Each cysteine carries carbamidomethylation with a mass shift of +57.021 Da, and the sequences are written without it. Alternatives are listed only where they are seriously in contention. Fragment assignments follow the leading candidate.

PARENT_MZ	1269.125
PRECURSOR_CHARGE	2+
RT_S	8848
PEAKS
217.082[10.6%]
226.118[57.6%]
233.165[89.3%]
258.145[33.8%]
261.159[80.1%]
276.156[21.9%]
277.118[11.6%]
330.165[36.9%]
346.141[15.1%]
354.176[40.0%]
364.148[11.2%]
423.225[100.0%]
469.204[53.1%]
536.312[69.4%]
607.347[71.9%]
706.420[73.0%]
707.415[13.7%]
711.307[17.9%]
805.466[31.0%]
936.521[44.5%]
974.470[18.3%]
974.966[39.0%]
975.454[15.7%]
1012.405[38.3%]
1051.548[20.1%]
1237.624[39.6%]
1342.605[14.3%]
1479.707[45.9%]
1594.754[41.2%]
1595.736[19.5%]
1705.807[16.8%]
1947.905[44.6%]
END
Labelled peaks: {"y2": 276.156, "y3": 423.225, "y4": 536.312, "y5": 607.347, "y6": 706.420, "y7": 805.466, "y8": 936.521, "y9": 1051.548, "y10": 1237.624, "y13": 1479.707, "y14": 1594.754, "y17": 1947.905, "y17 2+": 974.470, "b2": 261.159, "y2-H2O": 258.145, "y15-NH3": 1705.807, "a2": 233.165, "int(DT)": 217.082, "int(PQ)": 226.118, "int(FE)": 277.118, "int(LDT)": 330.165, "int(DMV)": 346.141, "int(PQQ)": 354.176, "int(PQQD)": 469.204, "y17 2+ 13C": 974.966}
Possible sequences:
- FLLDTPQQDGGQWDMVVALFEK (very high)
Chemical formula: C116H173N27O35S
Intensity explained: 89%
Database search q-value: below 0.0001
Protein match: Aminopeptidase (pepC, A0AAX1K125)
Residues: 129-150
Precursor neutral mass: 2536.235 Da
Order not fixed by the main ion series: F1-L2, L3-T5, P6-Q8, G10-Q12, E21-K22

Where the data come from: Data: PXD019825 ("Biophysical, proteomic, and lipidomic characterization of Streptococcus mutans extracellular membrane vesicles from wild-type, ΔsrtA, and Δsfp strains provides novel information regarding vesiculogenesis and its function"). Organism: Streptococcus mutans serotype C. Sample conditions: material: cytoplasmic membrane; medium: Terleckyj defined medium; genotype: srtA deletion. Digestion of the proteins employed trypsin. Which instrument? Q Exactive HF.